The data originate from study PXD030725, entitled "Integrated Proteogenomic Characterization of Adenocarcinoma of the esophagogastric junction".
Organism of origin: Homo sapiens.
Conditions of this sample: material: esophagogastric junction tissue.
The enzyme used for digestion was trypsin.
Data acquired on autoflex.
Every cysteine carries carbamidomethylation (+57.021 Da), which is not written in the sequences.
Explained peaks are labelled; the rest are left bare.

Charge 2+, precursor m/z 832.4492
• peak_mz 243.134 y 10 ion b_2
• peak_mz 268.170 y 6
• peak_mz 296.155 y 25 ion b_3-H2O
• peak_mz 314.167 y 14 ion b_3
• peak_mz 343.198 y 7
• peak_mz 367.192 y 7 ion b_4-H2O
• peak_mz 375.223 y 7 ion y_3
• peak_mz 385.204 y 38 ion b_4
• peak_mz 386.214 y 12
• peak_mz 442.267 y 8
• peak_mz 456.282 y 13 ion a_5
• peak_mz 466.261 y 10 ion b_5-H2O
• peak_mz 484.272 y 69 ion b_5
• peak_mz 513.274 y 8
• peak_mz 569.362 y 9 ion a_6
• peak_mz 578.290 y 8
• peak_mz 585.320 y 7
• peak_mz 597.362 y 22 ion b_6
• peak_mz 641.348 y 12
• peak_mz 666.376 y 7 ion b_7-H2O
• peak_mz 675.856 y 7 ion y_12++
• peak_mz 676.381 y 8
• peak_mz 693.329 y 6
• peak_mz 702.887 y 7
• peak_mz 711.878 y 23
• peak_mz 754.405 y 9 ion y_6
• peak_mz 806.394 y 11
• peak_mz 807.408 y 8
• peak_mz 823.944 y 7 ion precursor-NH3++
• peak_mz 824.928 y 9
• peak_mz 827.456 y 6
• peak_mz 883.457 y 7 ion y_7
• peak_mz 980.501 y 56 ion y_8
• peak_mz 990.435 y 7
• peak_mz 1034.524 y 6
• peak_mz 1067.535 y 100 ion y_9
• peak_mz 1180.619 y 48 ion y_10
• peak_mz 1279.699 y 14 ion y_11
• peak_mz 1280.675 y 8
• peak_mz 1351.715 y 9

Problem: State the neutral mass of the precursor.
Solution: The calculation (m/z − 1.00728) × 2 returns 1662.884 Da.

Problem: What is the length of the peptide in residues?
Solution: It has 15 residues.

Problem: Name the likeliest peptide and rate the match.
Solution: {"EIAAVISPELEHLDK": 0.99}

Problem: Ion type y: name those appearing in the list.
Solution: y3, y6, y7, y8, y9, y10, y11 and y12.

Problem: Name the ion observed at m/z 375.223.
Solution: It is y_3 at m/z 375.223: the last 3 residues (LDK), charge 1+.

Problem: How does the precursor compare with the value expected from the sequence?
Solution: From the calculated m/z, 832.4487, an error of +0.6 ppm follows.